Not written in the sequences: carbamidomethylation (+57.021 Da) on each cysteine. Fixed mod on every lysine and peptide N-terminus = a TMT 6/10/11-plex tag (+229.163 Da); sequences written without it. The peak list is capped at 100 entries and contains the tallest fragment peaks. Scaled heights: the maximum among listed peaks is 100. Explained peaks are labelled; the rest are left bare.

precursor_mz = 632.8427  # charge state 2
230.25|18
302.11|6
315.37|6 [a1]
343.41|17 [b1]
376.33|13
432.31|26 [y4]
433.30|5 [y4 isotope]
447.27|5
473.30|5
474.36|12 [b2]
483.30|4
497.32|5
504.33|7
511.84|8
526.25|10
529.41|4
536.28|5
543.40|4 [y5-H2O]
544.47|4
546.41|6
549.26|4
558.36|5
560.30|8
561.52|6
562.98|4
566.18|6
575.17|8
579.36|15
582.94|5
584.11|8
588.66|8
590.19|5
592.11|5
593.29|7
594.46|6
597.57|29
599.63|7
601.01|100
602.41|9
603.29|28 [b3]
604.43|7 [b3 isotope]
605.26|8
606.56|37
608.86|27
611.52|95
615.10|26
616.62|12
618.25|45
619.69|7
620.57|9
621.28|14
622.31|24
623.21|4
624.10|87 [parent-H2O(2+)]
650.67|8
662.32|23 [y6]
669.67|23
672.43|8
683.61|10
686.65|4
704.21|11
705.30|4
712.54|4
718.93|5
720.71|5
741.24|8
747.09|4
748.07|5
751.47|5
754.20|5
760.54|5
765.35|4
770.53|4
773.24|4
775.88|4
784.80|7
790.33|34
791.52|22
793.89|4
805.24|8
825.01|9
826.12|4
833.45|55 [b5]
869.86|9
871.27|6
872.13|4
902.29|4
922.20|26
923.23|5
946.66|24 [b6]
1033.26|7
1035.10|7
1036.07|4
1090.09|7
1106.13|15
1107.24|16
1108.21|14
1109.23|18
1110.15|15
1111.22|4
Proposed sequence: LMETEISGR [99%]
PTMs: only the fixed ones; Theoretical neutral mass: 1263.6696 Da; Explained intensity: 22%; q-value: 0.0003; Taxon: Homo sapiens

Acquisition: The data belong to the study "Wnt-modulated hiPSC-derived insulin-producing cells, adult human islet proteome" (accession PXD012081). The sample originates from Homo sapiens. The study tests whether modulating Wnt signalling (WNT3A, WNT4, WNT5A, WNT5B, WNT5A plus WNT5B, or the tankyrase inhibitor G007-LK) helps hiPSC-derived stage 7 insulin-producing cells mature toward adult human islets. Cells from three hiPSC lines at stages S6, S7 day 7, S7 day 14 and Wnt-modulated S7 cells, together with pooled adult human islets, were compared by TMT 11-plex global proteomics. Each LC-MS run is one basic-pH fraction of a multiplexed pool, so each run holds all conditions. Sample conditions: run type: fraction series; material: hiPSC-derived pancreatic endocrine cells and adult pancreatic islets (mixed in TMT pool); extract: basic pH reversed-phase peptide fraction. Digested with trypsin. Instrument: Orbitrap Fusion (fragmentation by CID). Fragment masses are of low resolution, good to about 0.5 m/z.